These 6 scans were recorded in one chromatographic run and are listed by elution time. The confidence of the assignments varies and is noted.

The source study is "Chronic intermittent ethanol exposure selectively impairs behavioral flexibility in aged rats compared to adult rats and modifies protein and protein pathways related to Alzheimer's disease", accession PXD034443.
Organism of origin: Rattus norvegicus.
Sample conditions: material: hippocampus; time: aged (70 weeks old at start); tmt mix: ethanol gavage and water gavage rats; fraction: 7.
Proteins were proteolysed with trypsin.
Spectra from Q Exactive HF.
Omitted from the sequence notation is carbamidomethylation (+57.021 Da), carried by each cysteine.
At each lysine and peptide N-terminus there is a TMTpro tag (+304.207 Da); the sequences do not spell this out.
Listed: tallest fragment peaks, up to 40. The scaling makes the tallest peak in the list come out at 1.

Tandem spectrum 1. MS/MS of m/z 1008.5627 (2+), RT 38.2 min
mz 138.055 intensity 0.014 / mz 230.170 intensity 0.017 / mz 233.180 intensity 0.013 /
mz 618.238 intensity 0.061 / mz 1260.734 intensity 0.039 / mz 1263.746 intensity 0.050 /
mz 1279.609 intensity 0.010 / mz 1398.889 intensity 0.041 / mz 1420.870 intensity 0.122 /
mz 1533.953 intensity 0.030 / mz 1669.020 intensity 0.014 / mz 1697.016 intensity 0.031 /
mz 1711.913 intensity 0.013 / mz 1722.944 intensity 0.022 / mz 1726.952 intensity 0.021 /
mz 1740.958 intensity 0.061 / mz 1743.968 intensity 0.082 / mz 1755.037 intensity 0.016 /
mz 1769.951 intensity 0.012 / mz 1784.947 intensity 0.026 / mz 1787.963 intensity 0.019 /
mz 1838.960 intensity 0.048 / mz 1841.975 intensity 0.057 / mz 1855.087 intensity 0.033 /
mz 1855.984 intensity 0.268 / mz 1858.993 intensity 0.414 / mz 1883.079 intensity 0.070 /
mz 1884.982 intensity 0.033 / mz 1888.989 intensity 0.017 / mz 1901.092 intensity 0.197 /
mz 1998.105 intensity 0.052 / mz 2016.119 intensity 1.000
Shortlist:
1. KKNDIYGED plus a sodium ion in place of a proton (+21.982 Da), site not determined - 0.40
Ions assigned: 1279.609: y(8)+, 1420.870: b(4)+, 1533.953: b(5)+, 1669.020: a(6)+, 1697.016: b(6)+, 1855.087: a(8)+, 1883.079: b(8)+, 2016.119: p+

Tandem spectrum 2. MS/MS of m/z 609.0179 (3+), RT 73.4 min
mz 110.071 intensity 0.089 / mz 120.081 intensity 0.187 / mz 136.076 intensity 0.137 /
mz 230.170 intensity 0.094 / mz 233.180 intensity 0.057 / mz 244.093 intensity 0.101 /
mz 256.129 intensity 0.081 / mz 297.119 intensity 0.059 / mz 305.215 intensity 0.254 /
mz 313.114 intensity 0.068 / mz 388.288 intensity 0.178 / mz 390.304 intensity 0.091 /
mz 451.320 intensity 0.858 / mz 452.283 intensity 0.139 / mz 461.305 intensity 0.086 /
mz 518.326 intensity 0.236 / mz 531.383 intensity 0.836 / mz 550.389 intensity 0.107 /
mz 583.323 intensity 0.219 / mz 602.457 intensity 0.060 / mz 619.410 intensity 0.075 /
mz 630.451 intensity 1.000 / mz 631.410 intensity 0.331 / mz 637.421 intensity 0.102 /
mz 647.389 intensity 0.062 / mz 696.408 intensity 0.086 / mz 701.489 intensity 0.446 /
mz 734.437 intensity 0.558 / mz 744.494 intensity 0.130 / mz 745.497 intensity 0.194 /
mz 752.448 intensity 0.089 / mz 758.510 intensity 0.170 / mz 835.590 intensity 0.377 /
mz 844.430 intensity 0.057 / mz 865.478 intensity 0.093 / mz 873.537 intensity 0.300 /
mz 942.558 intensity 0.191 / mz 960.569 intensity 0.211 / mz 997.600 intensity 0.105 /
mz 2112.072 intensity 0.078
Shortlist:
1. ILVAGDSMD(-h2o)SVK - 0.80
2. ILVAGDSMDS(-h2o)VK - 0.10
The fragments leave the site open.
Taxon: Rattus norvegicus
Ions assigned (first sequence): 244.093: int(AGD), 305.215: whole tag, 390.304: a(1)+, 451.320: y(1)+, 531.383: b(2)+, 550.389: y(2)+, 602.457: a(3)+, 619.410: y(3)-H2O+, 630.451: b(3)+, 637.421: y(3)+, 701.489: b(4)+, 734.437: y(4)+, 758.510: b(5)+, 865.478: y(5)+, 873.537: b(6)+, 942.558: b(7)-H2O+, 960.569: b(7)+

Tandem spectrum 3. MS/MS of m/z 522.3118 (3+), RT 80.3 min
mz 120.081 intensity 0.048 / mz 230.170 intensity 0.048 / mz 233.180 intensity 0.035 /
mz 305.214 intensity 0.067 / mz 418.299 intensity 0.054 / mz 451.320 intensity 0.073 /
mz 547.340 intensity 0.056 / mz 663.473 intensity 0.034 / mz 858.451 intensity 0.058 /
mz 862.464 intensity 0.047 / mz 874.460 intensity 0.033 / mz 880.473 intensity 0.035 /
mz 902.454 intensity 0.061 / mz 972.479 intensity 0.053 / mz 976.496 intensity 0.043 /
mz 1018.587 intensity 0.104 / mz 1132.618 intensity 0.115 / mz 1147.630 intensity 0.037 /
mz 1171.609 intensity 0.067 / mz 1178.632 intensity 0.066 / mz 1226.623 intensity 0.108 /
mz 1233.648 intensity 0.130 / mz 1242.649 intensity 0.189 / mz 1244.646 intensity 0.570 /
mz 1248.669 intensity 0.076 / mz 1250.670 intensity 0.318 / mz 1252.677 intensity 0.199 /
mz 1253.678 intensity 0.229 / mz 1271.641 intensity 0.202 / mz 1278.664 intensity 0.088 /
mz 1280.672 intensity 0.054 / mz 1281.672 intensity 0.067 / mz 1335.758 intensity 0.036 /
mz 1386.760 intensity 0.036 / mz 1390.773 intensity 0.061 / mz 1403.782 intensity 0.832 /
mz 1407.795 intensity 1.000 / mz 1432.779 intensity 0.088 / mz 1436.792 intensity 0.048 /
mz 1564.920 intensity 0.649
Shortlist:
1. IEGFEVLK, carrying a sodium ion in place of a proton (+21.982 Da) at an undetermined site - 0.40
Ions assigned: 120.081: imm. F, 305.214: whole tag, 418.299: b(1)+, 451.320: y(1)+, 547.340: b(2)+, 663.473: y(3)+, 874.460: a(5)+, 902.454: b(5)+, 1018.587: y(6)+, 1147.630: y(7)+, 1564.920: p+

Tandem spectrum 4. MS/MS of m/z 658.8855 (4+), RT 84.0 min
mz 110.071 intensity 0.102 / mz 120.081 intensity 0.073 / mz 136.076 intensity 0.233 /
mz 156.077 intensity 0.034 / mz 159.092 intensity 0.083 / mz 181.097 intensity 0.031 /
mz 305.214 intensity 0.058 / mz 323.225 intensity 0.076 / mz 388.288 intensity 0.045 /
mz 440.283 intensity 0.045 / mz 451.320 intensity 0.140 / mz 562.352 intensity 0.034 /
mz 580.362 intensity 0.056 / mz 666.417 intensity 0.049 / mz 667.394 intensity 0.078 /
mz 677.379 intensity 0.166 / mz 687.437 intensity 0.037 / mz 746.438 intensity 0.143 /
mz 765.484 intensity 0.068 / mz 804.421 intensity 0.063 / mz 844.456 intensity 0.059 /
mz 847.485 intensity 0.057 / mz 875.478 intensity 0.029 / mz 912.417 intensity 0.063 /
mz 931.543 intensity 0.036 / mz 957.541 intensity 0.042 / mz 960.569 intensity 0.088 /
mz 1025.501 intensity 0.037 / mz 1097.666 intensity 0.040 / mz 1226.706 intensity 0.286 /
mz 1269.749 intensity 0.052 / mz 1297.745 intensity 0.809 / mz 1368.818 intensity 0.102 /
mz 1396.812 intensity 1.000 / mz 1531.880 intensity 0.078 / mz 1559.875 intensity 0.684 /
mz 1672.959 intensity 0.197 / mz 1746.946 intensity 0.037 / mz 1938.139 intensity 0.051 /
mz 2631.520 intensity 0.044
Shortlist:
1. REPLPSLEAVYLIT(-h2o)PSEK - 0.40
2. REPLPSLEAVYLITPS(-h2o)EK - 0.30
The fragments leave the site open.
Ions assigned (first sequence): 136.076: imm. Y, 181.097: int(T(-h2o)P), 305.214: whole tag, 451.320: y(1)+, 562.352: y(2)-H2O+, 580.362: y(2)+, 667.394: y(3)+, 746.438: y(4)-H2O+, 847.485: y(5)+, 960.569: y(6)+, 1097.666: b(7)+, 1226.706: b(8)+, 1269.749: a(9)+, 1297.745: b(9)+, 1368.818: a(10)+, 1396.812: b(10)+, 1531.880: a(11)+, 1559.875: b(11)+, 1672.959: b(12)+

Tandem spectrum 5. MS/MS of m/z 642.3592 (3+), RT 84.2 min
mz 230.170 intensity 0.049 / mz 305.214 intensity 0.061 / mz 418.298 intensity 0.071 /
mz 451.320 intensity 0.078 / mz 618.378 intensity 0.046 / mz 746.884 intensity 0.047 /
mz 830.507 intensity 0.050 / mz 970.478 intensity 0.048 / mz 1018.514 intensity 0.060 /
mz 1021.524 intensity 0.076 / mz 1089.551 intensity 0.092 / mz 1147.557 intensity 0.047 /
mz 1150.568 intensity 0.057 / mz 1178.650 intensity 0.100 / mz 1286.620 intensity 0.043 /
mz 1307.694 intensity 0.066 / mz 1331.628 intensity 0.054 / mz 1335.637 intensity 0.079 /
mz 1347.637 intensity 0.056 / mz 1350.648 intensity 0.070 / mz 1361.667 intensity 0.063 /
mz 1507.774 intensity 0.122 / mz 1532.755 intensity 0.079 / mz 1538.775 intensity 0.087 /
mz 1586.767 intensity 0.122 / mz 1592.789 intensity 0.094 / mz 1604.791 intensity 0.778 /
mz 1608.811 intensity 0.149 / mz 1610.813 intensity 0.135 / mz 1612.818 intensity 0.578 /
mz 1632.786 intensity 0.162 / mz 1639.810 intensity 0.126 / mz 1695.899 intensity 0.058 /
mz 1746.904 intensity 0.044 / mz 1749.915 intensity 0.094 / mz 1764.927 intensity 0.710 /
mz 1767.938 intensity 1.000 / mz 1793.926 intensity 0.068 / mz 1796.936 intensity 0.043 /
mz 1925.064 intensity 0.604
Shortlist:
1. IAEESNFPFIK and a sodium ion in place of a proton (+21.982 Da), position not fixed by the fragments - 0.35
Ions assigned: 305.214: whole tag, 418.298: b(1)+, 451.320: y(1)+, 618.378: b(3)+, 970.478: b(6)+, 1307.694: y(8)+, 1361.667: b(9)+, 1507.774: y(10)+, 1925.064: p+

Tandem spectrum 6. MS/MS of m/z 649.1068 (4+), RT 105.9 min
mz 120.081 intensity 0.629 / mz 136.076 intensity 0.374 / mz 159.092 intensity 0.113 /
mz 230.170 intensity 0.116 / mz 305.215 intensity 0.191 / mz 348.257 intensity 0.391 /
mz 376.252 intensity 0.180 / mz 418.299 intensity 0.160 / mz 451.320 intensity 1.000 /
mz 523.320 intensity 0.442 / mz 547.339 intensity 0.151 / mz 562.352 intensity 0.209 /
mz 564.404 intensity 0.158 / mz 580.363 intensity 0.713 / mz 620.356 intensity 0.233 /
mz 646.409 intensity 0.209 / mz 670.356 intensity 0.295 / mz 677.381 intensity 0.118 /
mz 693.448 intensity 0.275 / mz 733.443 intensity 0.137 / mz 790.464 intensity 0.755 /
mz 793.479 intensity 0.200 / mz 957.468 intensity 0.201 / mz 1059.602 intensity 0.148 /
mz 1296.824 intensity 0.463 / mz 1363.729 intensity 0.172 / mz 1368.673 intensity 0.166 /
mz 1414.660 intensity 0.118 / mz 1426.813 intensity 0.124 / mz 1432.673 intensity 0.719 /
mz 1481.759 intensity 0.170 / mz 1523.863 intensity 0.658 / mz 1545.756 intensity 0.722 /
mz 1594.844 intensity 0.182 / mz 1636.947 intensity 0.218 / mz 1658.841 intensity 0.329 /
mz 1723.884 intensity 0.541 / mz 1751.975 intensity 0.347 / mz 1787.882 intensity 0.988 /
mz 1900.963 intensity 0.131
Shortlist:
1. AFM(ox)TADLPNELIELLEK and a sodium ion in place of a proton (+21.982 Da), position not fixed by the fragments - 0.90
Taxon: Rattus norvegicus
Ions assigned: 120.081: imm. F, 305.215: whole tag, 348.257: a(1)+, 376.252: b(1)+, 451.320: y(1)+, 523.320: b(2)+, 562.352: y(2)-H2O+, 580.363: y(2)+, 670.356: b(3)+, 693.448: y(3)+, 957.468: b(6)+, 1368.673: b(10)-CH4SO+, 1414.660: b(10)-H2O+, 1426.813: y(9)+, 1432.673: b(10)+, 1481.759: b(11)-CH4SO+, 1523.863: y(10)+, 1545.756: b(11)+, 1594.844: b(12)-CH4SO+, 1636.947: y(11)+, 1658.841: b(12)+, 1723.884: b(13)-CH4SO+, 1751.975: y(12)+, 1787.882: b(13)+, 1900.963: b(14)+